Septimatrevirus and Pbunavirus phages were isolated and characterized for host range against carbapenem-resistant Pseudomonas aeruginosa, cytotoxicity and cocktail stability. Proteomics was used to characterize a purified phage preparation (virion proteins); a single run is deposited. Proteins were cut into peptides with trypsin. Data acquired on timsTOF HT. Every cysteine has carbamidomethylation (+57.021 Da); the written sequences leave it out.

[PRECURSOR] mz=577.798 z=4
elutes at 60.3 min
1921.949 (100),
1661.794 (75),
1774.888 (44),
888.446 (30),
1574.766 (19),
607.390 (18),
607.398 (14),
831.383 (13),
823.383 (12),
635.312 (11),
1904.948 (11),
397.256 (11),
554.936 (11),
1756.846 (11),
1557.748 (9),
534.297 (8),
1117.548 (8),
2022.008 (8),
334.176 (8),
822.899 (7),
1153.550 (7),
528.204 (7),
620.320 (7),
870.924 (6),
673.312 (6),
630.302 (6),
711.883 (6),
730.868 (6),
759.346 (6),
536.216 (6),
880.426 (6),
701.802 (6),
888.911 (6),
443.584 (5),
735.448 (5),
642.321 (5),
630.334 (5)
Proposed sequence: LSSVFLSNTNHEEDQPIHLK (confidence 0.90)
Modified residues: none
Theoretical neutral mass: 2307.1495 Da
Intensity explained: 65%
Bond coverage: 8 of 19
Neutral mass: 2307.163 Da
Residues whose order the peaks leave open: L1-V4, T9-D14, P16-I17, H18-K20
Marked peaks: 397.256 [y3]; 607.390 [y5]; 735.448 [y6]; 730.868 [y12 2+]; 1574.766 [y13]; 1661.794 [y14]; 831.383 [y14 2+]; 1774.888 [y15]; 1921.949 [y16]; 534.297 [b5]; 1557.748 [y13-NH3]; 822.899 [y14-NH3 2+]; 1756.846 [y15-H2O]; 1904.948 [y16-NH3]; 334.176 [int. SVF]